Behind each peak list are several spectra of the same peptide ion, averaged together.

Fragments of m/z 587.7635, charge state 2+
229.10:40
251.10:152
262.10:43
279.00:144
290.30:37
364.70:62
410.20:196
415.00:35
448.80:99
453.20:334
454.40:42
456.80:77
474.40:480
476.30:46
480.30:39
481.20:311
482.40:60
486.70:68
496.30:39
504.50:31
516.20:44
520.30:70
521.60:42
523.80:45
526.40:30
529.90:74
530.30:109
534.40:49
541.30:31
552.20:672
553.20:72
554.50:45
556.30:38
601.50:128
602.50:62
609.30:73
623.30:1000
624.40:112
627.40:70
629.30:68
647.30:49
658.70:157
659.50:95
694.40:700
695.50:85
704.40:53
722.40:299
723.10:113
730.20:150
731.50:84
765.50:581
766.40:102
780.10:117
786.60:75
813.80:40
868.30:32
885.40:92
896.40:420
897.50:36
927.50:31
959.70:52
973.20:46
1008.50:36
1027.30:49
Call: DYMAAGLYDR (99%)
Modified residues: none; Molecular formula: C51H75N13O17S; Calculated mass: 1173.5125 Da; Bonds covered: 8 of 9; Protein match: Lipopolysaccharide assembly protein B (lapB, P0AB58); Position in protein: 116-125; Residues the ladder does not order: D9-R10
Labelled peaks:
623.30 y5
694.40 y6
552.20 b5
765.50 y7
896.40 y8
453.20 y3
481.20 b4
722.40 b7
410.20 b3
251.10 a2
279.00 b2
624.40 y5 M+1
530.30 y9++
766.40 y7 M+1
448.80 y8++
885.40 b8
695.50 y6 M+1
609.30 b6
553.20 b5 M+1
482.40 b4 M+1
704.40 b7-H2O
454.40 y3 M+1
290.30 y2
897.50 y8 M+1

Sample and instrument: The sample comes from Escherichia coli. Fragmentation technique: CID. Fragment m/z values are accurate only to about 0.5.